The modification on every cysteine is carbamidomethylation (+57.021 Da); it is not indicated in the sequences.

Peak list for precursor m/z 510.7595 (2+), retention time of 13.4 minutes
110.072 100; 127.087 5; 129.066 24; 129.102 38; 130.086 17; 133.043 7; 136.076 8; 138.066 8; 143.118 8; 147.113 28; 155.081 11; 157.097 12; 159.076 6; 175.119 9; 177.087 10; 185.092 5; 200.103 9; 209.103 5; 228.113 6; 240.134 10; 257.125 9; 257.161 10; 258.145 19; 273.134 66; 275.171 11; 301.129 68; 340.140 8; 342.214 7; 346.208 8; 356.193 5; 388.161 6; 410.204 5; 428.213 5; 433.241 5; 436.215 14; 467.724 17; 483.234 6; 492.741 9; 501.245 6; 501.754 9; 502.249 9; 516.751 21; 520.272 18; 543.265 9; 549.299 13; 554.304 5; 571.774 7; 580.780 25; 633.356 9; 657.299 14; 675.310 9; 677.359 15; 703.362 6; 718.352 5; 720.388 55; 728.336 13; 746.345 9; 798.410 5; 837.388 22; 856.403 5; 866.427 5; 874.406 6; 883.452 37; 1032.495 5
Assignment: HYSISSAQK
How sure: 0.99
Alternatives: none close
Calculated mass: 1019.5036 Da
Precursor error: +0.8 ppm
Matched intensity: 66%
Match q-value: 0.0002
Source protein: assimilatory sulfite reductase (NADPH) (A0A0F7SGE2)
Protein's organism: Phaffia rhodozyma
Peak assignments: 147.113 is y1 +K, 275.171 is y2 +Q, 346.208 is y3 +A, 433.241 is y4 +S, 520.272 is y5 +S, 633.356 is y6 +I, 720.388 is y7 +S, 883.452 is y8 +Y, 301.129 is b2 +HY, 388.161 is b3 +S, 501.245 is b4 +I, 675.310 is b6 +SS, 746.345 is b7 +A, 874.406 is b8 +Q, 129.102 is y1-H2O, 130.086 is y1-NH3, 257.161 is y2-H2O, 258.145 is y2-NH3, 703.362 is y7-NH3, 866.427 is y8-NH3, 483.234 is b4-H2O, 657.299 is b6-H2O, 728.336 is b7-H2O, 856.403 is b8-H2O, 273.134 is a2, 718.352 is a7, 501.754 is prec-H2O^2+, 502.249 is prec-NH3^2+, 159.076 is int SA, 200.103 is int AQ, 110.072 is imm. H, 136.076 is imm. Y

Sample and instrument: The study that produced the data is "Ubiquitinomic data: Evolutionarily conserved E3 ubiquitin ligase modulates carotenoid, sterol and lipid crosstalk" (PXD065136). The sample derives from Phaffia rhodozyma. Recorded for this sample: strain: CBS 6938; material: cells; time: 12 h culture; extract: K-ε-GG ubiquitin remnant peptide enrichment. Proteins were subjected to digestion with trypsin. Instrument: Q Exactive HF-X; fragmentation: HCD.